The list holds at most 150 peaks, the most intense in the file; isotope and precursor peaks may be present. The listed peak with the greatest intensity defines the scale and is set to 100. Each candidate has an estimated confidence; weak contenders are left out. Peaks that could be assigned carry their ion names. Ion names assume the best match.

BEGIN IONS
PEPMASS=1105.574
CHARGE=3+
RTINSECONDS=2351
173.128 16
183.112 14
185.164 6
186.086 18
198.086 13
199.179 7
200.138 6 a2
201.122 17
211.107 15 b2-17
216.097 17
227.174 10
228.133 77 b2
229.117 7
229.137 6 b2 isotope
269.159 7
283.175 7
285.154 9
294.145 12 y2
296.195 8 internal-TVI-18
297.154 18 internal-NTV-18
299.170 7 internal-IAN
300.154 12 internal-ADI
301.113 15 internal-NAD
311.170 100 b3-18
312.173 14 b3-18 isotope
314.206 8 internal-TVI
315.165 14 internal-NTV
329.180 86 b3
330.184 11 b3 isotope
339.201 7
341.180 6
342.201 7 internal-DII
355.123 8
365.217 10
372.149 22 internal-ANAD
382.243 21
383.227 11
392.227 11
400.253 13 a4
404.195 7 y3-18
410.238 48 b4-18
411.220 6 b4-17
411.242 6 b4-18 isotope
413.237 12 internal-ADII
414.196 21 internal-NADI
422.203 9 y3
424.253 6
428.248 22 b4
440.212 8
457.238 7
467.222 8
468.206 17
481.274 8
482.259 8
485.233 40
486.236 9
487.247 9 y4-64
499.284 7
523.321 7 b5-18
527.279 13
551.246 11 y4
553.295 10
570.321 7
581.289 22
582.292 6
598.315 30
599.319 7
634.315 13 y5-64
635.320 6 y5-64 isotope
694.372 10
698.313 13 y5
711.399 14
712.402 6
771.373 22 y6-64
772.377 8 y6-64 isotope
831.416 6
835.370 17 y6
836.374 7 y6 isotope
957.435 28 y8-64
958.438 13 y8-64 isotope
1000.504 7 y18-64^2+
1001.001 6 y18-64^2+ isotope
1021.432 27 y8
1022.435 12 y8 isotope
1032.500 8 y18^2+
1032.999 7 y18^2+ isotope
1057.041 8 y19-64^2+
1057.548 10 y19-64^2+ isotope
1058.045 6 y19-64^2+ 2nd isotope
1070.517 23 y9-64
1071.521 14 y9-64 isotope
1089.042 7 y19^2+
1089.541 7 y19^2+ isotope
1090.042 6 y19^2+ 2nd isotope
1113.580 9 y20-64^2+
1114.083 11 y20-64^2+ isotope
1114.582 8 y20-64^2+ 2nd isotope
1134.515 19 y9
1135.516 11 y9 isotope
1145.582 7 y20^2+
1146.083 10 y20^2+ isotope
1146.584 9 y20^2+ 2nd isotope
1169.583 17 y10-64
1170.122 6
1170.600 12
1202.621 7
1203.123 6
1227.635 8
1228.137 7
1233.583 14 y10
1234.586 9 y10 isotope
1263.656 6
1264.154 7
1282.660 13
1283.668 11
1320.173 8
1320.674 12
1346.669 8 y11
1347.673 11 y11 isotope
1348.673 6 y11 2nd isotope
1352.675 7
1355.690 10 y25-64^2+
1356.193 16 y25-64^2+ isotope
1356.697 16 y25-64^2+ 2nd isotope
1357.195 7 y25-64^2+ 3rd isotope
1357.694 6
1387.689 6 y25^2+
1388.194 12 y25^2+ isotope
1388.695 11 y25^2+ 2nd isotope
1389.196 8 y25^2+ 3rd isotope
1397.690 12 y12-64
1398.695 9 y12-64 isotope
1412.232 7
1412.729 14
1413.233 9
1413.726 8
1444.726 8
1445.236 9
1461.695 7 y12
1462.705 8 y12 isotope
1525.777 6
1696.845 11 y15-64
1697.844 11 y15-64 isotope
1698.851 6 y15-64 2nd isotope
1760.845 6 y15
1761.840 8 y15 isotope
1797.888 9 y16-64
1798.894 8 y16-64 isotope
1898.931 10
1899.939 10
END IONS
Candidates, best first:
1. LNTVIANADIIITTTGNKDIVLGEHFEQM[+15.9949]K: 98%
Mods: oxidation on M29
Calculated monoisotopic mass: 3313.7228 Da
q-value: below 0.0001

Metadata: The specimen is from Flavobacterium johnsoniae UW101. Conditions of this sample: strain: UW101; material: soluble fraction; extract: SDS-PAGE gel bands, trypsin digest. Proteins were proteolysed with trypsin. Analysis was carried out on Orbitrap Fusion Lumos.